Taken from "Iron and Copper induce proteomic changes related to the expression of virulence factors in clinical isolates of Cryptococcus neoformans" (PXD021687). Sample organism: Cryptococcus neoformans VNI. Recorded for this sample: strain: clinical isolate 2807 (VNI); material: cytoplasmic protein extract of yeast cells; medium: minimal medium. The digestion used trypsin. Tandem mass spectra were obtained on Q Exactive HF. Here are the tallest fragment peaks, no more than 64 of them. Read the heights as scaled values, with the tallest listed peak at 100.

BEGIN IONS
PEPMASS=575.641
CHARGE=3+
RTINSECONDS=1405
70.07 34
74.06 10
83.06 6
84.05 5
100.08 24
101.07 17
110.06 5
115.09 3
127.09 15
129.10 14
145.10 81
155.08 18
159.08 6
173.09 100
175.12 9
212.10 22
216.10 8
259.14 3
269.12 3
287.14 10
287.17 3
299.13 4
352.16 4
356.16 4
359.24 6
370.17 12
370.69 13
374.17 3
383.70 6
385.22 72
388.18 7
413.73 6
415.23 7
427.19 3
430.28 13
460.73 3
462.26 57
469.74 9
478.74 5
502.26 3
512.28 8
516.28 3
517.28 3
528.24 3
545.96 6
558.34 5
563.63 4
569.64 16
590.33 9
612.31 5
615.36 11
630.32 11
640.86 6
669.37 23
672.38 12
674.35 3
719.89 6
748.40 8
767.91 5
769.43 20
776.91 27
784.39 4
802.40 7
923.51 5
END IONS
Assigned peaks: [(175.12, "y(1)"), (359.24, "y(3)"), (430.28, "y(4)"), (558.34, "y(5)"), (615.36, "y(6)"), (672.38, "y(7)"), (769.43, "y(8)"), (385.22, "y(8)^2+"), (413.73, "y(9)^2+"), (923.51, "y(10)"), (462.26, "y(10)^2+"), (590.33, "y(12)^2+"), (640.86, "y(13)^2+"), (669.37, "y(14)^2+"), (719.89, "y(15)^2+"), (748.40, "y(16)^2+"), (776.91, "y(17)^2+"), (173.09, "b(2)"), (287.14, "b(4)"), (388.18, "b(5)"), (674.35, "b(8)"), (802.40, "b(9)"), (478.74, "b(11)^2+"), (767.91, "y(17)-18^2+"), (155.08, "b(2)-18"), (212.10, "b(3)-18"), (269.12, "b(4)-18"), (370.17, "b(5)-18"), (427.19, "b(6)-18"), (528.24, "b(7)-18"), (784.39, "b(9)-18"), (469.74, "b(11)-18^2+"), (145.10, "a(2)"), (259.14, "a(4)"), (569.64, "precursor-18^3+"), (159.08, "int TG"), (216.10, "int TGG"), (287.17, "int GTK"), (415.23, "int GTKQ"), (70.07, "Imm-P"), (74.06, "Imm-T"), (84.05, "Imm-Q-17"), (101.07, "Imm-Q")]
Call: ATGGTGTKQPGPGGQAALR (confidence 0.99)
Modifications: none; Formula: C71H121N25O25; Calculated mass: 1723.8965 Da; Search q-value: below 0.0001; Source protein: Small subunit ribosomal protein S14 (CNAG_05904, J9VUD6); Taxon: Cryptococcus neoformans; Neutral mass: 1723.901 Da; Residues whose order the peaks leave open: A1-T2, A17-L18